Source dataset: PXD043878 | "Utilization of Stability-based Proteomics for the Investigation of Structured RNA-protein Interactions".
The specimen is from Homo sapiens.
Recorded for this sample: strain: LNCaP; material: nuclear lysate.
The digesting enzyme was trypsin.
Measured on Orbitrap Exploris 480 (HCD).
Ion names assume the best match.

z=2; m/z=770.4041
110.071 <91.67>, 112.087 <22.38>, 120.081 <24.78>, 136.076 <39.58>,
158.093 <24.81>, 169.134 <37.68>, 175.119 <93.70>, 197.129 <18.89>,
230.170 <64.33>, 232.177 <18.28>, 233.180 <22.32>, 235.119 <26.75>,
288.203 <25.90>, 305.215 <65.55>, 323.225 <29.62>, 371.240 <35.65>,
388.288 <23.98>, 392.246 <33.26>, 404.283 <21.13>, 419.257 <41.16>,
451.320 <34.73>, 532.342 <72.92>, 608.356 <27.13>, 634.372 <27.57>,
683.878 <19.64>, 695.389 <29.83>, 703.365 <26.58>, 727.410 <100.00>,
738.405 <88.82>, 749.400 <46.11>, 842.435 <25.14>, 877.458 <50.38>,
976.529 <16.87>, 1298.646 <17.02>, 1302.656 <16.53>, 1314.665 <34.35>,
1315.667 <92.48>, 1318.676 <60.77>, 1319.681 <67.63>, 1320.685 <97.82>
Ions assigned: Imm-R-NH3 112.087, y1-NH3 158.093, y1 175.119, y2 288.203, tag ion 305.215, y3-CH4SO 371.240, b1 392.246, b3 634.372, y6-CH4SO 727.410, prec-CH4SO²⁺ 738.405, b4 749.400, y7-CH4SO 842.435, b5 877.458, b6 976.529
Sequence: [TMTpro]-SLEDQVEM[Oxidation]LR
Match confidence: 99%
Modified residues: a TMTpro tag on the N-terminus and oxidation on M8
Formula: C58[13C]7H111N15[15N]2O23S
Calculated mass: 1538.7935 Da
Precursor error: +0.1 ppm
Share of listed intensity explained: 38%
Cleavages seen: 7 of 9
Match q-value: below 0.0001
From protein: Glucosidase 2 subunit beta (PRKCSH, P14314)
Location: 168-177
Organism: Homo sapiens
Observed mass: 1538.794 Da